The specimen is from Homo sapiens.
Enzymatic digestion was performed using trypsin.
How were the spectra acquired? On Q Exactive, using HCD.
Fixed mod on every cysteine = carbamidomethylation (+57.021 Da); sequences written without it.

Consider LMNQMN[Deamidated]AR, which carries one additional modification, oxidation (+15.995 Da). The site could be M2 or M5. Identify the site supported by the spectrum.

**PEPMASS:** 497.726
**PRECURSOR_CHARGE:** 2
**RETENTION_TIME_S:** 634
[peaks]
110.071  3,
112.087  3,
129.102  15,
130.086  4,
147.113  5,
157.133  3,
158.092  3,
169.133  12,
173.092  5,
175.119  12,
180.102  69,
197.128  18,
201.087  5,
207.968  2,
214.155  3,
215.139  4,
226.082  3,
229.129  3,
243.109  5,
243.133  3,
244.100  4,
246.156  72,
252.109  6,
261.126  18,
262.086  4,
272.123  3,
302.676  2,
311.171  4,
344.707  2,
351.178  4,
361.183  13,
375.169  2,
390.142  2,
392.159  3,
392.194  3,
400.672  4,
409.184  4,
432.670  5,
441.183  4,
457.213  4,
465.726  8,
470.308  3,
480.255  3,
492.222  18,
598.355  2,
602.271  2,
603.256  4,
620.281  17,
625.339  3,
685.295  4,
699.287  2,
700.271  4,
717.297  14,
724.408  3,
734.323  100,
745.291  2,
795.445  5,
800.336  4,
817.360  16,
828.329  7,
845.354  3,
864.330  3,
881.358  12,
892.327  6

What is seen for b2 at 261.126, y4 at 492.222 and y6 at 734.323 fits M2 and does not fit M5. Site = M2; peptide = LM[Oxidation]NQMN[Deamidated]AR.

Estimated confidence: near certain, 99%
Interpreted peaks:
112.087	imm R-17
158.092	y1-17
175.119	y1
197.128	b2-64
229.129	y2-17
243.109	NQ internal
246.156	y2
261.126	b2
262.086	M[Oxidation]N internal
311.171	b3-64
361.183	y3
375.169	b3
390.142	M[Oxidation]NQ internal
409.184	y7-64^2+
432.670	y7-17^2+
441.183	y7^2+
465.726	prec-64^2+
492.222	y4
603.256	y5-17
620.281	y5
685.295	b6-64
717.297	y6-17
734.323	y6
817.360	y7-64
864.330	y7-17
881.358	y7